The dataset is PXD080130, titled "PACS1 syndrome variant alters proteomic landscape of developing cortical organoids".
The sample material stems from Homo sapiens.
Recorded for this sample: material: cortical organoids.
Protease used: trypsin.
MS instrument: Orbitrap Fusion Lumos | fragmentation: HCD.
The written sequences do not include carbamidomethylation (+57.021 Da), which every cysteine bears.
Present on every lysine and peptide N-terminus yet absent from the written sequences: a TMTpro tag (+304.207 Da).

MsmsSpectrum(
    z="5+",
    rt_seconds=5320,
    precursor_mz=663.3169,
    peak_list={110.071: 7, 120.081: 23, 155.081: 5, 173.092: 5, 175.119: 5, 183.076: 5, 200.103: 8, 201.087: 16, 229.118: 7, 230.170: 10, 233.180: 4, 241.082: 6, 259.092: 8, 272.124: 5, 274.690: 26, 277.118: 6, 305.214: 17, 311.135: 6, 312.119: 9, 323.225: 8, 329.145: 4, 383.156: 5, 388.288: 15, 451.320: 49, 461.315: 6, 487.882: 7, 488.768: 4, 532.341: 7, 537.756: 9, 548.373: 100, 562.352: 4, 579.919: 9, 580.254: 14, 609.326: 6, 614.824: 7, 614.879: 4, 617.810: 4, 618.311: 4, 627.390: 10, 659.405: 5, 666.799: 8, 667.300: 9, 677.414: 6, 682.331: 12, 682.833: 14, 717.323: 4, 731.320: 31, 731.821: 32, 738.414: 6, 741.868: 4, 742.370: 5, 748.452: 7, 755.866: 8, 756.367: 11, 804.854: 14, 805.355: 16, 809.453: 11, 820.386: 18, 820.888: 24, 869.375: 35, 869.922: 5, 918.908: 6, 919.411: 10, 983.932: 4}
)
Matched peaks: y1 451.320, y2 548.373, y2 2+ 274.690, y3 677.414, y4 748.452, b1 461.315, b6 2+ 537.756, b8 2+ 666.799, b9 2+ 731.320, b9 3+ 487.882, b10 2+ 804.854, b11 2+ 869.375, b11 3+ 579.919, b12 2+ 918.908, y3-H2O 659.405, b3-H3PO4 627.390, b6-H3PO4 2+ 488.768, b8-H3PO4 2+ 617.810, b9-H3PO4 2+ 682.331, b10-H3PO4 2+ 755.866, b11-H3PO4 2+ 820.386, b12-H3PO4 2+ 869.922, int. EA-CO 173.092, int. EA-H2O 183.076, int. AQ 200.103, int. EA 201.087, int. EV 229.118, int. EE-H2O 241.082, int. EE 259.092, int. EAA 272.124, int. EF 277.118, int. EAQ-H2O 311.135, int. EAQ 329.145, immonium H 110.071, immonium F 120.081, tag ion 305.214, b11 3+ isotope 580.254, b8-H3PO4 2+ isotope 618.311, b8 2+ isotope 667.300, b9-H3PO4 2+ isotope 682.833, b9 2+ isotope 731.821, b10-H3PO4 2+ isotope 756.367, b10 2+ isotope 805.355, b11-H3PO4 2+ isotope 820.888, b12 2+ isotope 919.411
Assignment: RPS[+79.9663]PHDEEEFEVEEAAEAQAEPK
Assignment confidence: 0.99
Elemental formula: C127[13C]14H217N32[15N]4O53P
Calculated mass: 3311.5480 Da
Precursor mass error: +0.0 ppm
Intensity explained: 84%
Protein match: Microtubule-associated protein 2 (MAP2, P11137)
Precursor neutral mass: 3311.548 Da
Stretches of unproven order: P2-D6, E13-Q19